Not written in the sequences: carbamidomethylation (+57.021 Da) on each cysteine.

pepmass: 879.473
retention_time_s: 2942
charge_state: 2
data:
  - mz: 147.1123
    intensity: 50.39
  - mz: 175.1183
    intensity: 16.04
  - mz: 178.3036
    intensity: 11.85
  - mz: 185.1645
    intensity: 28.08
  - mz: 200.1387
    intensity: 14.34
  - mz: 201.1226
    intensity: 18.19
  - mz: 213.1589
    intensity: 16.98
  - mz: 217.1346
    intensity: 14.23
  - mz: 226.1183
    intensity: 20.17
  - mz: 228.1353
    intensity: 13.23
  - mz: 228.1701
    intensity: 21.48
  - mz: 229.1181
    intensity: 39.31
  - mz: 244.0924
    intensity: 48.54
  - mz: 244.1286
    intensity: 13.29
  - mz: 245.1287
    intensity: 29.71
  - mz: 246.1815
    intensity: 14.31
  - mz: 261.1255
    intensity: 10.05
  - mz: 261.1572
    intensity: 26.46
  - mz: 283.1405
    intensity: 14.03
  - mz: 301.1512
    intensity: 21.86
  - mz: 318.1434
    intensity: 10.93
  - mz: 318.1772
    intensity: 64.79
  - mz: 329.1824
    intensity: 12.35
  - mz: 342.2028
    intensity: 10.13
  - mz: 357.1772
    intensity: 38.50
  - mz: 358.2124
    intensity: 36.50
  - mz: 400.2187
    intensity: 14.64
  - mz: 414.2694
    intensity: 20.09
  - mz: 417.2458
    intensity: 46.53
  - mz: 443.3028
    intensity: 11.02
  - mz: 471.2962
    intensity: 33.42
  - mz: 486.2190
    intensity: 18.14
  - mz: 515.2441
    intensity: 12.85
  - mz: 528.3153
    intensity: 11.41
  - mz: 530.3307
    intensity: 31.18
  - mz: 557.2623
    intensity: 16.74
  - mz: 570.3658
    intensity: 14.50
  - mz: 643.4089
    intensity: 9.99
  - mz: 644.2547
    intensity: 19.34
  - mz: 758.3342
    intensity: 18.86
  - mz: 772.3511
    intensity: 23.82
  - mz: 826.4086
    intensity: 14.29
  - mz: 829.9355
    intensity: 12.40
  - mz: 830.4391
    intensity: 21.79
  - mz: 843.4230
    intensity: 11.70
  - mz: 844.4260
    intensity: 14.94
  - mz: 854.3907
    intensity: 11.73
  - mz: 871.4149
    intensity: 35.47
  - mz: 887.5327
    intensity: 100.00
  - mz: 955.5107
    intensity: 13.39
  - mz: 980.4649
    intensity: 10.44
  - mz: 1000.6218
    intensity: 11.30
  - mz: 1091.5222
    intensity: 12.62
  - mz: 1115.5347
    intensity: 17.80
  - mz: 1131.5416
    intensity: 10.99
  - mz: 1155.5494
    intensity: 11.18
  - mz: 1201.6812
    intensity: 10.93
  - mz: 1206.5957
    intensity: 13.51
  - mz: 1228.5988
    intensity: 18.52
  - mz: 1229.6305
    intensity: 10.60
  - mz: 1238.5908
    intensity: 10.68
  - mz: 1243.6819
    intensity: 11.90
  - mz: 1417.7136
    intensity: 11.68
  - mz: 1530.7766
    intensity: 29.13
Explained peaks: 147.1123 y_1 | 261.1572 y_2 | 318.1772 y_3 | 417.2458 y_4 | 530.3307 y_5 | 643.4089 y_6 | 887.5327 y_8 | 1000.6218 y_9 | 1530.7766 y_14 | 829.9355 y_15++ | 228.1701 b_2 | 400.2187 b_4 | 515.2441 b_5 | 758.3342 b_7 | 871.4149 b_8 | 1115.5347 b_10 | 244.1286 y_2-NH3 | 301.1512 y_3-NH3 | 854.3907 b_8-NH3 | 843.4230 a_8 | 185.1645 int LV-CO | 200.1387 int NI-CO | 213.1589 int LV | 217.1346 int PF-CO | 228.1353 int NI | 244.0924 int EN | 245.1287 int PF | 357.1772 int ENI | 358.2124 int IPF | 471.2962 int IPFL | 570.3658 int PFLLV | 830.4391 y_15++ iso1
Likeliest peptide: VKGDDENIPFLLVGNK (99%)
Modifications: none | Molecular formula: C79H128N20O25 | Share of listed intensity explained: 65% | Measured neutral mass: 1756.931 Da | Order not shown by the fragments: G3-D4, E6-N7, P9-F10

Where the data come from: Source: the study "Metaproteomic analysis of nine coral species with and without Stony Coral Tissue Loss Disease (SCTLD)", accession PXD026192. Sample details: organism: Dichocoenia stokesii; material: coral nubbin (tissue with skeleton). Protease: trypsin. Recorded on Orbitrap Fusion Lumos.